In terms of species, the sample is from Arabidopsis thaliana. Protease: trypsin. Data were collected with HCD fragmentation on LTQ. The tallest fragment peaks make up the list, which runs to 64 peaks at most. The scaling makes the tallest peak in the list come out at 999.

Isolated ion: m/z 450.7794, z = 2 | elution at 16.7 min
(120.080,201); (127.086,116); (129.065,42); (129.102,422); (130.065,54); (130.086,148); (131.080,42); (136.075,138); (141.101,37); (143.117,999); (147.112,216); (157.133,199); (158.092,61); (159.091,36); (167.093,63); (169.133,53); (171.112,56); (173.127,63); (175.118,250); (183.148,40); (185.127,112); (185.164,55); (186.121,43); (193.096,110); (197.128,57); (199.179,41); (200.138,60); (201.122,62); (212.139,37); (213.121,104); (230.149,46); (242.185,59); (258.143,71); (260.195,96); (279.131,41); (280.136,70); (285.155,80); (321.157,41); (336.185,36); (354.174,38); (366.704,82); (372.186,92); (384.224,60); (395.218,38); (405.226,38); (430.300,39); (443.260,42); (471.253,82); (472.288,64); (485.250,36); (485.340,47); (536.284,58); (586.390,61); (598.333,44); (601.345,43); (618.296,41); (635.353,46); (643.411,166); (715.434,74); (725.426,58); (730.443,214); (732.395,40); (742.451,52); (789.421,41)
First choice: [+57.0215]-LSGGVAVLK
Certainty: 90%
Other candidates: nothing close
PTMs: carbamidomethylation on the N-terminus
Calculated monoisotopic mass: 899.5440 Da
Error: +0.3 ppm
Share of listed intensity explained: 48%
Residues the ladder does not order: A6-V7
Fragment annotation: 147.11 [y1]; 260.20 [y2]; 430.30 [y4]; 586.39 [y6]; 643.41 [y7]; 730.44 [y8]; 171.11 [b1]; 258.14 [b2]; 372.19 [b4]; 471.25 [b5]; 129.10 [y1-18]; 130.09 [y1-17]; 242.19 [y2-18]; 354.17 [b4-18]; 143.12 [a1]; 230.15 [a2]; 443.26 [a5]; 285.16 [internal GGVA]